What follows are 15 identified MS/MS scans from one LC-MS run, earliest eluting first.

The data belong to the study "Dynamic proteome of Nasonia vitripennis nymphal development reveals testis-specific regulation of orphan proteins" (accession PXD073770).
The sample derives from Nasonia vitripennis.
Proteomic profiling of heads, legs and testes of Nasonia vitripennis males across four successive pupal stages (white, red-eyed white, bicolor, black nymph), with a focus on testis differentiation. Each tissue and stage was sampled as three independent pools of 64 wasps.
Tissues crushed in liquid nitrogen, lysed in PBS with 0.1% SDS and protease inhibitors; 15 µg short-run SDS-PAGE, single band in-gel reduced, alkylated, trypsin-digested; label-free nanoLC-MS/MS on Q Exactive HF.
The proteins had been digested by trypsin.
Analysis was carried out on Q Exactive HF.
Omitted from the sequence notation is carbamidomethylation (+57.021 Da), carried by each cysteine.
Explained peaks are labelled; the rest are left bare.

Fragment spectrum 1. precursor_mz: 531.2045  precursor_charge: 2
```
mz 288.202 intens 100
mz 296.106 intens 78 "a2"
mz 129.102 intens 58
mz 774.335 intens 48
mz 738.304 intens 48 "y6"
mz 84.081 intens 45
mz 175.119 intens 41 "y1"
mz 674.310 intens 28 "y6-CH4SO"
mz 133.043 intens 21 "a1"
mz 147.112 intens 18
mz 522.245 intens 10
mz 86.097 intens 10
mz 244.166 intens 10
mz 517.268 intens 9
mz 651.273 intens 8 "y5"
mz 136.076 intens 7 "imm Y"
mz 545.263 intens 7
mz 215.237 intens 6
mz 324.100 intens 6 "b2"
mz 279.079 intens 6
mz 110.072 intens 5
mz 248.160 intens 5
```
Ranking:
#1 CYSEAM(+15.99)ER | 0.90
Formula: C41H64N12O17S2 | Backbone bonds with an ion: 3 of 7 | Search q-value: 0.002 | Observed mass: 1060.394 Da

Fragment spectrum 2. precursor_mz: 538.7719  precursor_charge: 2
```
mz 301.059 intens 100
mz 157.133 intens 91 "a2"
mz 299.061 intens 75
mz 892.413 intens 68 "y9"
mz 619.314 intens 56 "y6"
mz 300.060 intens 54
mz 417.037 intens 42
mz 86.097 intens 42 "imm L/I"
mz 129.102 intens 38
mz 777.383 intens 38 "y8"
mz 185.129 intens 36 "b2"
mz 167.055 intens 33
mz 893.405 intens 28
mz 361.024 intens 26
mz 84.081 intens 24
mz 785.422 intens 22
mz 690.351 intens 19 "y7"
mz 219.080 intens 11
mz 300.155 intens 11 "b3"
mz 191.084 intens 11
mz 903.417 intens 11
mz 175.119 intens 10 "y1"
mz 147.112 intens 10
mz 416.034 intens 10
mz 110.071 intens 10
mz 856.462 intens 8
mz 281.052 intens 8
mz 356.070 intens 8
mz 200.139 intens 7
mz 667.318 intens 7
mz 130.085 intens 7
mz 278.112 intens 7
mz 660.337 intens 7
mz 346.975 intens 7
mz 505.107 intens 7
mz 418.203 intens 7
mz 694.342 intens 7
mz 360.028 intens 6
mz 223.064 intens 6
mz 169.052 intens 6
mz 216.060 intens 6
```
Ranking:
#1 AIDSAGATNTR | 0.99
Formula: C42H73N15O18 | Backbone bonds with an ion: 5 of 10 | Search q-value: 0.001 | Observed mass: 1075.529 Da

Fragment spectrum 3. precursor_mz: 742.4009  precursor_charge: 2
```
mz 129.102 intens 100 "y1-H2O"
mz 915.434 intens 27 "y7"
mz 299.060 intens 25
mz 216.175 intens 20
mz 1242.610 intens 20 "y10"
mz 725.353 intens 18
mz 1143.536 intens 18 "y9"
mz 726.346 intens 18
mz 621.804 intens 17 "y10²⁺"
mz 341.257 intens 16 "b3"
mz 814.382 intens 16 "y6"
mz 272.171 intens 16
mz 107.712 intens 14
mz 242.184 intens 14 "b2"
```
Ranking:
#1 KLVEVTHECLQK | 0.90
Formula: C64H110N18O20S | Backbone bonds with an ion: 4 of 11 | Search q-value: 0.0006 | Observed mass: 1482.787 Da

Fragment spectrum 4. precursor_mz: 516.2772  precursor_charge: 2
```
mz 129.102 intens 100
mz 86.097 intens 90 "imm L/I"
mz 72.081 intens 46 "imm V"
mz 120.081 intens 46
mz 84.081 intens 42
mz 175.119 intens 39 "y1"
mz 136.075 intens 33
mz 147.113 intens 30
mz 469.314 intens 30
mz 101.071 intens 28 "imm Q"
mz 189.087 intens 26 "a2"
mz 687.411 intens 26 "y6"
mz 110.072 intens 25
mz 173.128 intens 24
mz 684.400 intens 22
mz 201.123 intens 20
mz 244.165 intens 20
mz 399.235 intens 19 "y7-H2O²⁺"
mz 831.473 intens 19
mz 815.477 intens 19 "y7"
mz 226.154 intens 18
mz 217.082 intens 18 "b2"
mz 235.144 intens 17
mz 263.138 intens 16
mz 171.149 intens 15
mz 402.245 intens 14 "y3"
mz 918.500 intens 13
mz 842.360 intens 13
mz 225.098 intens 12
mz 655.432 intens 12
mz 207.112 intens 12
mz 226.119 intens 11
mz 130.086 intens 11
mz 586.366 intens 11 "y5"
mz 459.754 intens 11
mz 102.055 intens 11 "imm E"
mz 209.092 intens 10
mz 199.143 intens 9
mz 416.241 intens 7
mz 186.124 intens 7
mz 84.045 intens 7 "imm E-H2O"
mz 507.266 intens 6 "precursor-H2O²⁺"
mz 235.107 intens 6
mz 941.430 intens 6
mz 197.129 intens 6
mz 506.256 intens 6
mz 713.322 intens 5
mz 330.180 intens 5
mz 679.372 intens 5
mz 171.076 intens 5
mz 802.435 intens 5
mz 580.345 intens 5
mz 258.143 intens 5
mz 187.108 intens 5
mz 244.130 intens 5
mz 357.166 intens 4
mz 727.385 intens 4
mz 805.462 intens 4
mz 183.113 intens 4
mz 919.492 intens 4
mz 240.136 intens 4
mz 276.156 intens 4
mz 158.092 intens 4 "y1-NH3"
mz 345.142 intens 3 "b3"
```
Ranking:
#1 SEQTAIQVR | 0.99
Formula: C42H74N14O16 | Backbone bonds with an ion: 5 of 8 | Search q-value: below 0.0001 | Observed mass: 1030.540 Da
Probably co-isolated: LSFSQPKPK [z=2] - 147.113 -> y1, 201.123 -> b2, 244.165 -> y2, 469.314 -> y4, 684.400 -> y6, 831.473 -> y7, 918.500 -> y8

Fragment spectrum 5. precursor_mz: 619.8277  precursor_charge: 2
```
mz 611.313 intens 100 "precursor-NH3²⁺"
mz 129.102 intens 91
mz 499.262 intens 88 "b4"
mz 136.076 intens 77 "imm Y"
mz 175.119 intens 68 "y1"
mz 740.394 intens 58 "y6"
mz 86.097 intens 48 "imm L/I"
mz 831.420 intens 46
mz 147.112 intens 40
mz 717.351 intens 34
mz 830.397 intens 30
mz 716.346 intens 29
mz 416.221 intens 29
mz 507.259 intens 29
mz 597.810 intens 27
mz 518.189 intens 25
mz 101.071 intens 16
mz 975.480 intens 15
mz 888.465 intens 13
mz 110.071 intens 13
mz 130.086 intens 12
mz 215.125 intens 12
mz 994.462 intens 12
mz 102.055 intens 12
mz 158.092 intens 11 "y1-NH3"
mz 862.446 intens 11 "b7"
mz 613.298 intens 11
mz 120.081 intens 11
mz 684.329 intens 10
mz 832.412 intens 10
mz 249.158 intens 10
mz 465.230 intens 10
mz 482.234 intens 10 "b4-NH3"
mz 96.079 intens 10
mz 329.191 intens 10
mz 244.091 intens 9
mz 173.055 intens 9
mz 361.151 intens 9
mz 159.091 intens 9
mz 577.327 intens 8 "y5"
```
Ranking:
#1 RLNDYSLTTR | 0.90
Formula: C52H87N17O18 | Backbone bonds with an ion: 4 of 9 | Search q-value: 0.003 | Observed mass: 1237.641 Da
Probably co-isolated: GDAYNGGCLGPR [z=2] - 173.055 -> b2, 244.091 -> b3, 329.191 -> y3, 716.346 -> y7, 830.397 -> y8

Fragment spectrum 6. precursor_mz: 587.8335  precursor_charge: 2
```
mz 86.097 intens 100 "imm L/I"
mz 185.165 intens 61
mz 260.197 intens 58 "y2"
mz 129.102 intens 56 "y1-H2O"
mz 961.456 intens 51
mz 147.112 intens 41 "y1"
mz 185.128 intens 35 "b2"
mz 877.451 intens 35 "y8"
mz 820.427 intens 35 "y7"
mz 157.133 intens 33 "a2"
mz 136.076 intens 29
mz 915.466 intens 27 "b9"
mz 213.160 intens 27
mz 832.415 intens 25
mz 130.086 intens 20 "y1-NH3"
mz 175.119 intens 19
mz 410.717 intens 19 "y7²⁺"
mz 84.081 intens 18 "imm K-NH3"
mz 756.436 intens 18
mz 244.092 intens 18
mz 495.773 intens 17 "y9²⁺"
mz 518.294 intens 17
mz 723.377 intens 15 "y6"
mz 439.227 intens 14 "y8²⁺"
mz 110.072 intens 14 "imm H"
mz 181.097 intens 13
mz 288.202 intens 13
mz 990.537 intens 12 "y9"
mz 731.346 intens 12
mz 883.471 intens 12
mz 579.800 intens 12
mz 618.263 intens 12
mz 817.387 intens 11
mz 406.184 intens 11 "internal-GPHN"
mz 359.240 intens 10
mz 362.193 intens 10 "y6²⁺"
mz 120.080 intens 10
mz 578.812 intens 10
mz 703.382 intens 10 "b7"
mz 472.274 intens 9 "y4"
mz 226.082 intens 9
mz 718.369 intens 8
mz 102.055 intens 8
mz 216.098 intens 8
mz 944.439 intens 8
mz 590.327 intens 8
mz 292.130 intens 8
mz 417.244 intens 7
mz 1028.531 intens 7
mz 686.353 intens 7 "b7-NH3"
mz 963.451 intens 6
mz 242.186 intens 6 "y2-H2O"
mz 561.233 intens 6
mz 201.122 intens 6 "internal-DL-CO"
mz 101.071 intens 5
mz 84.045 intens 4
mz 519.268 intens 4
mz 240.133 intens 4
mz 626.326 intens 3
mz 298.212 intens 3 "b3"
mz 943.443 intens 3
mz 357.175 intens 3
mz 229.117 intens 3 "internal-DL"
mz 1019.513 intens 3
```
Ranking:
#1 ALIGPHNPDLK | 0.99
Formula: C53H87N15O15 | Backbone bonds with an ion: 7 of 10 | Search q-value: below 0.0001 | Observed mass: 1173.652 Da
Probably co-isolated: LVENEATEIR [z=2] - 175.119 -> y1, 213.160 -> b2, 288.202 -> y2, 417.244 -> y3, 518.294 -> y4, 718.369 -> y6, 832.415 -> y7, 961.456 -> y8

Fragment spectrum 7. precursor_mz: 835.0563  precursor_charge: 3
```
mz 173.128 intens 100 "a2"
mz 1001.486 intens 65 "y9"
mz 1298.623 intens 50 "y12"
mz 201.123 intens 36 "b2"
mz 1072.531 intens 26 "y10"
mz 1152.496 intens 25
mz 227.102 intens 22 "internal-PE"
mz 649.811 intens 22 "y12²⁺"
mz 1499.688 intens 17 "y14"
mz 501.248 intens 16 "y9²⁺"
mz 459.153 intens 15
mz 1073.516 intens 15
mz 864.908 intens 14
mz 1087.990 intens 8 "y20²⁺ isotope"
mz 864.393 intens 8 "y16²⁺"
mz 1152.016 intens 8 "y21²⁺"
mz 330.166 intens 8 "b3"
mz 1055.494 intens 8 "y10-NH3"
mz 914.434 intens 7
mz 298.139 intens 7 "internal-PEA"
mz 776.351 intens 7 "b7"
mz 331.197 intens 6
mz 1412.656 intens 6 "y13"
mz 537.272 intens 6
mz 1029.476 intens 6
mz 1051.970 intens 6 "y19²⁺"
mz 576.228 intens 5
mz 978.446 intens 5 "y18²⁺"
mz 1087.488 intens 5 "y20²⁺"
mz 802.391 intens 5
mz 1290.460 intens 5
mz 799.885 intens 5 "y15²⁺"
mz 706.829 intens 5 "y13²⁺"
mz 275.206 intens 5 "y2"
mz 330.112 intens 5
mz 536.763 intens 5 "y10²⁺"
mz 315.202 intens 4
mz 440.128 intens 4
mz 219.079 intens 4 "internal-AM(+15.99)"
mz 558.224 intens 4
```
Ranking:
#1 TVEAM(+15.99)EVEVSNPEAPNGEEAEKK | 0.99
Formula: C103H167N27O43S | Backbone bonds with an ion: 12 of 22 | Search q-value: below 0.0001 | Observed mass: 2502.147 Da

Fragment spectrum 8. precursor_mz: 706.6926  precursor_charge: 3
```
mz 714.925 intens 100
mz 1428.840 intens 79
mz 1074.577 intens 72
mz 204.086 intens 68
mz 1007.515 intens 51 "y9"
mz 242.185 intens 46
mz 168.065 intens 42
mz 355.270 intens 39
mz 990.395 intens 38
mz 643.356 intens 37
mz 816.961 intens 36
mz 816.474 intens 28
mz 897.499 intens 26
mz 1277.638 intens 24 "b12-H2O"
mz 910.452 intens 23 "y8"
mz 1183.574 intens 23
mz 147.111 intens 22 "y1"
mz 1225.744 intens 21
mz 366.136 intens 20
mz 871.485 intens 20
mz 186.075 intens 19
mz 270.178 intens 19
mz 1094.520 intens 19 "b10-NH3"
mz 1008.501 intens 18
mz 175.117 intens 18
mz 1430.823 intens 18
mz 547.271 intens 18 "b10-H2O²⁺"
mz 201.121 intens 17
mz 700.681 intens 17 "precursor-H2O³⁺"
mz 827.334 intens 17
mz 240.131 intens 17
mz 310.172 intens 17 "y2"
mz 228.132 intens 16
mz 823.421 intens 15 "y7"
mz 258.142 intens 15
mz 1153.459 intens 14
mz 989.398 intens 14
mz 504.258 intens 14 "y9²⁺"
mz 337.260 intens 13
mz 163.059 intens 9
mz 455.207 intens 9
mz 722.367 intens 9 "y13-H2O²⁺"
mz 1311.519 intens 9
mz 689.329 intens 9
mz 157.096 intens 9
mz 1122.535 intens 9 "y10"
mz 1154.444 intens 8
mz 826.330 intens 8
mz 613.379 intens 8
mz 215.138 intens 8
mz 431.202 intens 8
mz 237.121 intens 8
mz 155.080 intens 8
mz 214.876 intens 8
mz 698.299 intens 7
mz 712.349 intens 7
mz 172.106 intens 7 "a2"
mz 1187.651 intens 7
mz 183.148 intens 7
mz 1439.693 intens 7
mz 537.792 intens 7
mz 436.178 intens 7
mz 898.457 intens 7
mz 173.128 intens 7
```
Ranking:
#1 QASLEKPLEDPSTGNQIYK | 0.90
Formula: C92H148N24O33 | Backbone bonds with an ion: 6 of 18 | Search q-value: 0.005 | Observed mass: 2117.056 Da
Probably co-isolated: VGTYYENFCEK [z=2] - 157.096 -> b2, 258.142 -> b3, 436.178 -> y3, 826.330 -> y6, 989.398 -> y7

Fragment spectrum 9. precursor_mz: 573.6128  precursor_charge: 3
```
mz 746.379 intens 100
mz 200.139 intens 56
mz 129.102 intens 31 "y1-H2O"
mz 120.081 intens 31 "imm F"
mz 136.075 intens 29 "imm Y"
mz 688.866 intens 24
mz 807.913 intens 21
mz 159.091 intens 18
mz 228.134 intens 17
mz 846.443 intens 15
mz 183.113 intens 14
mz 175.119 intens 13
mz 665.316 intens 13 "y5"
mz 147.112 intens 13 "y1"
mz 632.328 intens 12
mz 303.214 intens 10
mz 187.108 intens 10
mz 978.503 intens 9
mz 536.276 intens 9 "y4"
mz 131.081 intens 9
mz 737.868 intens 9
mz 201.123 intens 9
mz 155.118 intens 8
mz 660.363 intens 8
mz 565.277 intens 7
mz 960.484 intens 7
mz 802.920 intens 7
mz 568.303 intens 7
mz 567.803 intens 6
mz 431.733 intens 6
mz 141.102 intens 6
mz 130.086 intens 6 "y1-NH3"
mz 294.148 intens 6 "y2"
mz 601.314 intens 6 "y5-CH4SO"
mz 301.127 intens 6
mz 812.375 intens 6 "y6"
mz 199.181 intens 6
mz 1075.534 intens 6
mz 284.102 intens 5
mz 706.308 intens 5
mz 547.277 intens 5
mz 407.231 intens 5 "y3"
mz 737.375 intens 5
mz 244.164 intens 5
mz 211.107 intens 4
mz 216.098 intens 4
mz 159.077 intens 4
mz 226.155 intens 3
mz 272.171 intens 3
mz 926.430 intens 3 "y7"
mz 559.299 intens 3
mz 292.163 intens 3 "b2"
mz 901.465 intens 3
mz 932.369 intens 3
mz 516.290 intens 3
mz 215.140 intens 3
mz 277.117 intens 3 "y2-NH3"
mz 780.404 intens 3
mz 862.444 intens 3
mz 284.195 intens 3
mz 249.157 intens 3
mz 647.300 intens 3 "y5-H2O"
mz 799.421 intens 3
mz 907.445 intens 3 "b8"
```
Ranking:
#1 YKLATSENFEELM(+15.99)K | 0.99
Formula: C76H119N17O26S | Backbone bonds with an ion: 8 of 13 | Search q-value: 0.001 | Observed mass: 1717.817 Da

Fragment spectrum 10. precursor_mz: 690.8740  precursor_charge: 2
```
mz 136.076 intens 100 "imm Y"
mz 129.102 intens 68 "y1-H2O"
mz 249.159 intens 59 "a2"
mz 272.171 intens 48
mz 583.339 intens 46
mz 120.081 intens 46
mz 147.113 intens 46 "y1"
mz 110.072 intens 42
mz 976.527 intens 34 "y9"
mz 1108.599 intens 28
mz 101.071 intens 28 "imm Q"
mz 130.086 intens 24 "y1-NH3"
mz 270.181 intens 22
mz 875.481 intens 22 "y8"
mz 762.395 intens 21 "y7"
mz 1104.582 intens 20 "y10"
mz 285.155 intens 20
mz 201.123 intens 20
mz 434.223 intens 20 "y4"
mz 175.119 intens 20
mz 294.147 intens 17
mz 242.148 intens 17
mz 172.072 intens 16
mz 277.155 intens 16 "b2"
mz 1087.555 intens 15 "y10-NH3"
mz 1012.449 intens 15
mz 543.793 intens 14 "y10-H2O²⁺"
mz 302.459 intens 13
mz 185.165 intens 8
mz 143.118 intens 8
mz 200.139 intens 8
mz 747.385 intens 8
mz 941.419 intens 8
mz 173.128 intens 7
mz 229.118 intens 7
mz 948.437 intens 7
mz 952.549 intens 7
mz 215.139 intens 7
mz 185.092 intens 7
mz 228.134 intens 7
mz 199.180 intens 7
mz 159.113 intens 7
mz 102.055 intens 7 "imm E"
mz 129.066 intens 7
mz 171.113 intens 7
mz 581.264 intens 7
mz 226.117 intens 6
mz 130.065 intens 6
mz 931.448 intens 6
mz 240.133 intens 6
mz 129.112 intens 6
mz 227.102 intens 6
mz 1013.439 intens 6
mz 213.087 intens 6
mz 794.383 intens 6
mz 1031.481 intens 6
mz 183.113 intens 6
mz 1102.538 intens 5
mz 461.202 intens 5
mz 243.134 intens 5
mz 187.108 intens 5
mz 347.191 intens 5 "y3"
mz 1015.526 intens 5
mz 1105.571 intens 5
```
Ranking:
#1 YLQTLNTISAEK | 0.99
Formula: C61H101N15O21 | Backbone bonds with an ion: 7 of 11 | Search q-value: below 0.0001 | Observed mass: 1379.733 Da

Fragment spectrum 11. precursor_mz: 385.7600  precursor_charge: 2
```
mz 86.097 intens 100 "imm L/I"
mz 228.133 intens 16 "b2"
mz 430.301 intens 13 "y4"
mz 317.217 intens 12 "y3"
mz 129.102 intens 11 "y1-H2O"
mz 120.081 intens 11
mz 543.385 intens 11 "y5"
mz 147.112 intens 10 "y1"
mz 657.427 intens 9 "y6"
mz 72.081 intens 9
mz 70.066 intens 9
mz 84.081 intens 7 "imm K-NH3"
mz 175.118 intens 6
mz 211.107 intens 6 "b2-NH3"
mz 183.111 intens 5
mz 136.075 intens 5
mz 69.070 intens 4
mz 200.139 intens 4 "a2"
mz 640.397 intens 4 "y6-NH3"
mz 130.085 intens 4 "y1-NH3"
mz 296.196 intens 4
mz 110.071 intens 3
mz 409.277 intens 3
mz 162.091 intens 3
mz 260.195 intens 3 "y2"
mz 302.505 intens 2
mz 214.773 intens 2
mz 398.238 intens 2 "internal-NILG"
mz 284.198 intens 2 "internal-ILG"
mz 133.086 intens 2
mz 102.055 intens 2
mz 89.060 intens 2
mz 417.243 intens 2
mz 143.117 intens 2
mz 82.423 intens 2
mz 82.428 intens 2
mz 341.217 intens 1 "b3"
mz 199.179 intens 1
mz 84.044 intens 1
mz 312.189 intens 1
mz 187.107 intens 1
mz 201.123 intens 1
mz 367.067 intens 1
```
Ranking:
#1 INILGLK | 0.99
Formula: C36H67N9O9 | Backbone bonds with an ion: 6 of 6 | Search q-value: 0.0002 | Observed mass: 769.505 Da

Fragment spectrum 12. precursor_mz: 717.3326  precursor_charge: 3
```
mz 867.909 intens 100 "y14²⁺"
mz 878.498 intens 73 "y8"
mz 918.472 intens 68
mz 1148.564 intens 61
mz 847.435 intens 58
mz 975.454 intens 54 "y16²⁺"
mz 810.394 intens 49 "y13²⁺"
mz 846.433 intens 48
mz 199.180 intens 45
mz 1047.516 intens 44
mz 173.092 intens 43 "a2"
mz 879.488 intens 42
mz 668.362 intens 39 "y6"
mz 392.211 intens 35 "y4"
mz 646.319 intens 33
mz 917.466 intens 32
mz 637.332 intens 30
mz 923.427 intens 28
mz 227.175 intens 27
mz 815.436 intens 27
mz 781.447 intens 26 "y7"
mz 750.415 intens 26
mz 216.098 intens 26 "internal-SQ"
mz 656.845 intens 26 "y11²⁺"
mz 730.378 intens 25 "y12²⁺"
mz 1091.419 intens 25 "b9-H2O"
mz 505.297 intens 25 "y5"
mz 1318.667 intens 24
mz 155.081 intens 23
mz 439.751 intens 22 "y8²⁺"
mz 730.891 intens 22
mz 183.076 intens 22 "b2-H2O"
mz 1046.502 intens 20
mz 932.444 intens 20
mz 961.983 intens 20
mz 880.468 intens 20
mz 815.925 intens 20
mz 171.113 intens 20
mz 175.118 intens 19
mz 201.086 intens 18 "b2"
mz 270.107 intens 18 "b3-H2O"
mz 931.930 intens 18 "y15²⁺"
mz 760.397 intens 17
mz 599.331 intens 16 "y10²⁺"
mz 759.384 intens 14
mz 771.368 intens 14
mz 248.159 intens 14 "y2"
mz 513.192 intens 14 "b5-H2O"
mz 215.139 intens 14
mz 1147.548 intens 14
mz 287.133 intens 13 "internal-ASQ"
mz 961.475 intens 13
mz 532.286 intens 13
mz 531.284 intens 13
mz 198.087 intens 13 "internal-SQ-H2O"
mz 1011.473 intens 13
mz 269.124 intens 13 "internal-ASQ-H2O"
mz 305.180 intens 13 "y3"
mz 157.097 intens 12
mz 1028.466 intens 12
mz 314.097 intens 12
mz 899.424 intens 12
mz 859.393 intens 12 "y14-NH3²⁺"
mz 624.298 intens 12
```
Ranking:
#1 EASQDCFDRYPLYLSGTK | 0.99
Formula: C94H140N24O32S | Backbone bonds with an ion: 14 of 17 | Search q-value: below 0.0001 | Observed mass: 2148.976 Da
Probably co-isolated: IGLTEASIDNIER [z=2] - 171.113 -> b2, 175.118 -> y1, 531.284 -> y4, 846.433 -> y7, 917.466 -> y8, 1046.502 -> y9, 1147.548 -> y10

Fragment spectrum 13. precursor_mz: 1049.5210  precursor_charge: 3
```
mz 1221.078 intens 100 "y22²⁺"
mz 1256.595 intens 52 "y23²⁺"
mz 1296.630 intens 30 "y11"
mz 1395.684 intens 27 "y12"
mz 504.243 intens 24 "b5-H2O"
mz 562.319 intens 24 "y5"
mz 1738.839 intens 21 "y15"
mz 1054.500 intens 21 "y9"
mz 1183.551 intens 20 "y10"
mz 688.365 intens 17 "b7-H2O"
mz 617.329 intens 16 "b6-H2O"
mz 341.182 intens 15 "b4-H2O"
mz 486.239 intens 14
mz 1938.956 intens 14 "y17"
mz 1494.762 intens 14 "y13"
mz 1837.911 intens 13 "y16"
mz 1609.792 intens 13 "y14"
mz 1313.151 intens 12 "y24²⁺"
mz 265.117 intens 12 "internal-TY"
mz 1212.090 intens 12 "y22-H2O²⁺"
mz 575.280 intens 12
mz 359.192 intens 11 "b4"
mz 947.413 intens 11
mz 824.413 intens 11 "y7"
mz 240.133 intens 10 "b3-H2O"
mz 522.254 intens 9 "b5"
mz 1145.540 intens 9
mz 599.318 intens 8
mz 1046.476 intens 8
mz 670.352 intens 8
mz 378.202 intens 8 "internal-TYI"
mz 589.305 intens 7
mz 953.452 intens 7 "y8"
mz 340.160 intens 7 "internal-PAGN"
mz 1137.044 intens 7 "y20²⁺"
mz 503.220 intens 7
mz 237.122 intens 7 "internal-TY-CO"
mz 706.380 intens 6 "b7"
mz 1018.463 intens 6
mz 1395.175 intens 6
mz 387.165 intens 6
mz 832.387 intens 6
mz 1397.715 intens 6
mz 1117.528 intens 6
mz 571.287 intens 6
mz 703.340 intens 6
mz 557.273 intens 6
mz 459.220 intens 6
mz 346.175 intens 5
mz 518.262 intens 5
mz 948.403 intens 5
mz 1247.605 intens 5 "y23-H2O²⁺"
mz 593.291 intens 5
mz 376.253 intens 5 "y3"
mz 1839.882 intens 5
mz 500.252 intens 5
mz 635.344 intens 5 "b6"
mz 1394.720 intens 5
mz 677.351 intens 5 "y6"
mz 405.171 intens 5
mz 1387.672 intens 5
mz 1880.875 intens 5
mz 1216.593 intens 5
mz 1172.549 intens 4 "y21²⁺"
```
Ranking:
#1 GTVTYIAPAGNYTVEDVVLETEFDGEKTK | 0.99
Formula: C140H216N32O50 | Backbone bonds with an ion: 20 of 28 | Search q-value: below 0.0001 | Observed mass: 3145.541 Da

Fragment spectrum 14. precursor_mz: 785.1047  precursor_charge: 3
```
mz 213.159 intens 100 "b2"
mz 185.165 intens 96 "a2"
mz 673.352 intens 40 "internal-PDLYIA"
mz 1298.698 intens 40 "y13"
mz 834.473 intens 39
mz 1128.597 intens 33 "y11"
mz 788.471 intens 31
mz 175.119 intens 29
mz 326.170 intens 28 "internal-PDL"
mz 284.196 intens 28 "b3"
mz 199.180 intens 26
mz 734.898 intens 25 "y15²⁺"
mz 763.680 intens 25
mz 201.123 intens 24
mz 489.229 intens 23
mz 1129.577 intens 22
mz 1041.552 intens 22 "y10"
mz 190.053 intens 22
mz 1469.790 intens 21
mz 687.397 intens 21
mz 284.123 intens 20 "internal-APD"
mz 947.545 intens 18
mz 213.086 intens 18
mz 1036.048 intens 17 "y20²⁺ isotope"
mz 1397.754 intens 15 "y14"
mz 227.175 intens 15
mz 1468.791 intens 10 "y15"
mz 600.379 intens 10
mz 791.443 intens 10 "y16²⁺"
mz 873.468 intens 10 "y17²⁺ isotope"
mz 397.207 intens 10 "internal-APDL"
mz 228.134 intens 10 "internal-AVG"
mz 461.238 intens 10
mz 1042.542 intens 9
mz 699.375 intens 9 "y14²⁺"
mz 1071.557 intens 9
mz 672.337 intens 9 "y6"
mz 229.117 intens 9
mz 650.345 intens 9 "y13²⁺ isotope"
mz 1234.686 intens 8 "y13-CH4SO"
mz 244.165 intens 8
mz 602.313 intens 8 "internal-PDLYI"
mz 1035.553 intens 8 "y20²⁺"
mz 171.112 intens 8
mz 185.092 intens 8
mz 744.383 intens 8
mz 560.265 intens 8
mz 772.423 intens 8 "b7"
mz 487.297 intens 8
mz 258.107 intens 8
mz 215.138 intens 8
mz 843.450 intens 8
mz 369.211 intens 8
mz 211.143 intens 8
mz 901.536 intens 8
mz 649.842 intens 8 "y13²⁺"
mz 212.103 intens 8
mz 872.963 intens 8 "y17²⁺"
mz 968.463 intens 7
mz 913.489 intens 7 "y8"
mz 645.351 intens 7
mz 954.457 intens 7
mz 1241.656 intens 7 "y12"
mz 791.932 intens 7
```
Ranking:
#1 IVAPDLYIAVGISGAIQHLAGM(+15.99)K | 0.99
Formula: C107H177N27O30S | Backbone bonds with an ion: 12 of 22 | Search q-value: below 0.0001 | Observed mass: 2352.292 Da

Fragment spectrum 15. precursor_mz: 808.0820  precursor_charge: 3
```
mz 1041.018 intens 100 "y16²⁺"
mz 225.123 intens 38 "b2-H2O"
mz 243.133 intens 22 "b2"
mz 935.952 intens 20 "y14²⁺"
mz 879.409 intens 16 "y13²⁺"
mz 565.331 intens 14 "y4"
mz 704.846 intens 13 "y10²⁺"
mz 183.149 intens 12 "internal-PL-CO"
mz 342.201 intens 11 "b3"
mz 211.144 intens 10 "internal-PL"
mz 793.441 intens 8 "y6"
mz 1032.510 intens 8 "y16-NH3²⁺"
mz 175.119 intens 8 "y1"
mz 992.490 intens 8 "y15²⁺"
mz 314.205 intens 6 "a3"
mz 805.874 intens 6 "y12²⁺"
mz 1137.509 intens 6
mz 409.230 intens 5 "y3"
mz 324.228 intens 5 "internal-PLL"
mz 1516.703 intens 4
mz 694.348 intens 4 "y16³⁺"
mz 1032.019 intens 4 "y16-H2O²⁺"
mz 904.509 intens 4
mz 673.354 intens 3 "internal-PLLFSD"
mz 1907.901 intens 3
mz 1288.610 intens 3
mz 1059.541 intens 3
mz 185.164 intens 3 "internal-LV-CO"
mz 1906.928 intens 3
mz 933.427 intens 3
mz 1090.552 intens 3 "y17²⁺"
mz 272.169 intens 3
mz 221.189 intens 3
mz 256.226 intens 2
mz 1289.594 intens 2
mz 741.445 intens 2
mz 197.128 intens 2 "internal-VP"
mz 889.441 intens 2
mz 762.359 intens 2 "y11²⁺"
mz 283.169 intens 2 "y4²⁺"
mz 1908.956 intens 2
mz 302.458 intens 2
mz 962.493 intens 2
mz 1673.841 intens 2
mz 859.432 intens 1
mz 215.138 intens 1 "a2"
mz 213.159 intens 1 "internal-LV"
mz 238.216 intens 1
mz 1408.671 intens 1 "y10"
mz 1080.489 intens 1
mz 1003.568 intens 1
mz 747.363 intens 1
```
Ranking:
#1 (+42.01)-SLVPLLFSDWWQDLDRPHR | 0.99
Formula: C113H164N30O30 | Backbone bonds with an ion: 12 of 18 | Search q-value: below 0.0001 | Observed mass: 2421.224 Da